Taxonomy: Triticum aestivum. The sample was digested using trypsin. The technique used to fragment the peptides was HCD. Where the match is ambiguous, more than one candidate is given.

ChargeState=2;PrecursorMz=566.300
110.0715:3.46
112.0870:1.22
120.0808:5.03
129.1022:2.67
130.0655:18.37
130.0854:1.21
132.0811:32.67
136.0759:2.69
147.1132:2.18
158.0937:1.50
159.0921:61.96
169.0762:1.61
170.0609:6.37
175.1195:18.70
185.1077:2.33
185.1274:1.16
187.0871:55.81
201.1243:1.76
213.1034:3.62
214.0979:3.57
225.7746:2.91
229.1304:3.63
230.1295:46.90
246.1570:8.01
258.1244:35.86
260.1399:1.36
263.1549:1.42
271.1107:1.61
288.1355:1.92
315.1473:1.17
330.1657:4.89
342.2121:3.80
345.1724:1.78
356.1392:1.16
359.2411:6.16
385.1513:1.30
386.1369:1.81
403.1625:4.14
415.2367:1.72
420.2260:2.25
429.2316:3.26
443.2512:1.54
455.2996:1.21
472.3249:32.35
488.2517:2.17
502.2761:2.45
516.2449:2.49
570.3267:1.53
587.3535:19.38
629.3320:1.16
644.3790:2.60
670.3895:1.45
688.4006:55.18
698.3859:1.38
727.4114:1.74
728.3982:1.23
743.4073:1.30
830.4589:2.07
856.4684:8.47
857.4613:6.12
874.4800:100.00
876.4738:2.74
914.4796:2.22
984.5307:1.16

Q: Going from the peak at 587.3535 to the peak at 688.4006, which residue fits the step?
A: That is a gap of 101.0471, so it matches threonine (T) (residue mass 101.0477).

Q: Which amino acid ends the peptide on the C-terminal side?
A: Arginine [R].

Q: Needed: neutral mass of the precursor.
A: (m/z − 1.00728) × 2 = 1130.585 Da.

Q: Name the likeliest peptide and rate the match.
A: AWWTDLLAR
Chance of being right: 99%

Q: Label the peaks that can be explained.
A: 175.1195 = y1; 246.1570 = y2; 359.2411 = y3; 472.3249 = y4; 587.3535 = y5; 688.4006 = y6; 874.4800 = y7; 258.1244 = b2; 158.0937 = y1-NH3; 229.1304 = y2-NH3; 342.2121 = y3-NH3; 455.2996 = y4-NH3; 570.3267 = y5-NH3; 670.3895 = y6-H2O; 856.4684 = y7-H2O; 857.4613 = y7-NH3; 429.2316 = y7-NH3^2; 230.1295 = a2; 185.1274 = int(LA); 260.1399 = int(WT-CO); 288.1355 = int(WT); 330.1657 = int(TDL); 385.1513 = int(WTD-H2O); 403.1625 = int(WTD); 443.2512 = int(TDLL); 516.2449 = int(WTDL); 112.0870 = immonium R-NH3; 159.0921 = immonium W

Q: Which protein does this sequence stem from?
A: glutathione transferase (TRAES_3BF003100040CFD_c1, A0A077RV92), residues 268 to 276; the same sequence is also encoded elsewhere (other genes: 5).